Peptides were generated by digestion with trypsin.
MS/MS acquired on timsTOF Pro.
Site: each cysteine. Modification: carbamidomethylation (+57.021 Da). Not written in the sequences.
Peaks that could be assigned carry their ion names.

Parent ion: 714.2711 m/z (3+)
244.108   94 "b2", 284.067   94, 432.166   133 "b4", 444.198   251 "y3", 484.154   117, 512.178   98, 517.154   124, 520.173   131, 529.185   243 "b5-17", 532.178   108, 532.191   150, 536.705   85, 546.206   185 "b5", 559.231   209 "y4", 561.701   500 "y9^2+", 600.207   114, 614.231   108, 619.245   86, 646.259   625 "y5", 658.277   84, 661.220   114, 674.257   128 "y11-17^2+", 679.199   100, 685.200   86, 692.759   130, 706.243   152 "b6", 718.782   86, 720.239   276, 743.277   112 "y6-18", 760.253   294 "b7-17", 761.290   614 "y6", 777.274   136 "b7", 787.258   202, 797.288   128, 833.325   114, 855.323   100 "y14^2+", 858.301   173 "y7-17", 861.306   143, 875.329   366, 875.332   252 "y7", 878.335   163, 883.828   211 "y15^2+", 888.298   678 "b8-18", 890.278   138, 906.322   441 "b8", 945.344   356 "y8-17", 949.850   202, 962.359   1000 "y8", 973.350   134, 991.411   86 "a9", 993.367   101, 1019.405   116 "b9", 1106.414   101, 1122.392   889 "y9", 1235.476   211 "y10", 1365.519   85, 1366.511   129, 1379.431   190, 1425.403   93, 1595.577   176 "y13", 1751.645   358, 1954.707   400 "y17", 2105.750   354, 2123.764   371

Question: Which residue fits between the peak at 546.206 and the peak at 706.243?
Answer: Difference 160.037, in line with cysteine (C) with carbamidomethylation (residue mass 160.031).

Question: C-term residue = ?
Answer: Lysine (K)

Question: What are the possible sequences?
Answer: WGMGNCAELCSNDSDCHK
Reliability: 0.99

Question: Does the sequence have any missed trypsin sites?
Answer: No, none.

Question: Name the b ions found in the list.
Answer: b2, b4, b5, b6, b7, b8 and b9.

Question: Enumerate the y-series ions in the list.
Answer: y3, y4, y5, y6, y7, y8, y9, y10, y13, y14, y15 and y17.

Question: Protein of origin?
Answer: WAP domain-containing protein (A0A674CPY1, Salmo trutta), residues 129 to 146 (not unique: other genes encoding it, 1).